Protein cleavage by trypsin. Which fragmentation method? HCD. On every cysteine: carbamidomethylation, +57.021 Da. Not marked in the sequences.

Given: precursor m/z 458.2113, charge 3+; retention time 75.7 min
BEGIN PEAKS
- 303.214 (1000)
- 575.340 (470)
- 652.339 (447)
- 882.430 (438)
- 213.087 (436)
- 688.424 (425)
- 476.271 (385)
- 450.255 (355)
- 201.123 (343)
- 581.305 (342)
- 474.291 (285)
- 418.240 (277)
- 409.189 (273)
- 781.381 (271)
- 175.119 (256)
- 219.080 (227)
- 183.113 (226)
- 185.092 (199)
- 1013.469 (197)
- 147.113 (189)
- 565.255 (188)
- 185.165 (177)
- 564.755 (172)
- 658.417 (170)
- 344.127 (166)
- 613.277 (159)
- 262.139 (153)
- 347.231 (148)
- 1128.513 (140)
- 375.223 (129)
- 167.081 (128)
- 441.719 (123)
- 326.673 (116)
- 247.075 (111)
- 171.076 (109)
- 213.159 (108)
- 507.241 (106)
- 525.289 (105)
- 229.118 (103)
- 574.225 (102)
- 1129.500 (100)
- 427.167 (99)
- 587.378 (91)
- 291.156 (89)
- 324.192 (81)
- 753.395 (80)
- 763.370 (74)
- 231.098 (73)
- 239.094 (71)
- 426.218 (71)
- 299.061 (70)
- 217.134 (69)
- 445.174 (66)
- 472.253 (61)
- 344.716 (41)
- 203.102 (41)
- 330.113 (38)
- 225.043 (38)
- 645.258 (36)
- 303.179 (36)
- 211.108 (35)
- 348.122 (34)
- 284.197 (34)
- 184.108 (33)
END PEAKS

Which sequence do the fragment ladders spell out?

At charge 3+, a precursor m/z of 458.2113 gives a neutral mass of 1371.612 Da.

From the C-terminus, the y series, with water plus one proton (19.018) as its origin:
y1 175.119: +156.101 = R
y2 303.214: +128.095 = K
y3 418.240: +115.026 = D
y4 581.305: +163.065 = Y
y5 652.339: +71.034 = A
y6 781.381: +129.042 = E
y7 882.430: +101.049 = T
y8 1013.469: +131.039 = M
y9 1128.513: +115.044 = D
How far from the last y ion to MH+? 244.11 = a gap that fits F + P, or L/I + M, or M(+15.99) + P (order open)

These steps get as far as {244.11}DMTEAYDKR, leaving the gaps open.

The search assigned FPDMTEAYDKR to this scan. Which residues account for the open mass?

The gap of 244.11 is FP, calculated 244.121.
Total: 1371.613 Da calculated, 1371.612 Da from the precursor.

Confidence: confident
Identified fragments:
175.119  y1
303.214  y2
418.240  y3
581.305  y4
291.156  y4 2+
652.339  y5
326.673  y5 2+
781.381  y6
882.430  y7
441.719  y7 2+
1013.469  y8
507.241  y8 2+
1128.513  y9
564.755  y9 2+
613.277  y10 2+
409.189  y10 3+
763.370  y6-H2O
574.225  b5-H2O
217.134  a2
330.113  int. DMT-H2O
344.127  int. PDM
348.122  int. DMT
445.174  int. PDMT
645.258  int. PDMTEA
565.255  y9 2+ iso1